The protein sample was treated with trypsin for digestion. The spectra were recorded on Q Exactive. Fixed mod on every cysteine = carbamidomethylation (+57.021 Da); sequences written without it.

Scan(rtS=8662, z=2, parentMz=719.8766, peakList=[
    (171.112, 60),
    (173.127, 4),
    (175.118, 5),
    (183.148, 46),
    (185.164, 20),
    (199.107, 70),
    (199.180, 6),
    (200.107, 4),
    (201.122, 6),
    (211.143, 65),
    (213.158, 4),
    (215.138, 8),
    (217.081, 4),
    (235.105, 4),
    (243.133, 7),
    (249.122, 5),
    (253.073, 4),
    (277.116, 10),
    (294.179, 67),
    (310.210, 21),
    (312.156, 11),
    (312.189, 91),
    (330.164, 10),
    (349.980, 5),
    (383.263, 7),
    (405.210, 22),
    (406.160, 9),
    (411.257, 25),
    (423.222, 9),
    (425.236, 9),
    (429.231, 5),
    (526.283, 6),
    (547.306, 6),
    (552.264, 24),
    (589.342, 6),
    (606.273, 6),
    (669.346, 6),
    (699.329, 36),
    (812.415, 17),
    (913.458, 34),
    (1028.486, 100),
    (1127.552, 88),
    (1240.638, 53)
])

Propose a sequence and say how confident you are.
* TPLVDTLFEEFK, secure, 99%

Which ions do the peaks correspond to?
{"294.179": "y2", "423.222": "y3", "552.264": "y4", "699.329": "y5", "812.415": "y6", "913.458": "y7", "1028.486": "y8", "1127.552": "y9", "1240.638": "y10", "669.346": "y11^2", "199.107": "b2", "312.189": "b3", "411.257": "b4", "526.283": "b5", "405.210": "y3-H2O", "171.112": "a2", "383.263": "a4", "183.148": "int PL-CO", "185.164": "int LV-CO", "211.143": "int PL", "213.158": "int LV", "215.138": "int TL", "217.081": "int DT", "249.122": "int FE-CO", "277.116": "int FE", "310.210": "int PLV", "312.156": "int DTL-H2O", "330.164": "int DTL", "406.160": "int FEE", "425.236": "int PLVD", "429.231": "int LVDT"}

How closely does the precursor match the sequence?
Compared with the calculated m/z (719.8769), the error amounts to -0.3 ppm.

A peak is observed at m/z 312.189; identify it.
m/z: 312.189 | Ion: b3 | Description: the first 3 residues (TPL), charge 1+

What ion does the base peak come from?
The peak at m/z 1028.486 is the ion y8, which here means the last 8 residues (DTLFEEFK), charge 1+.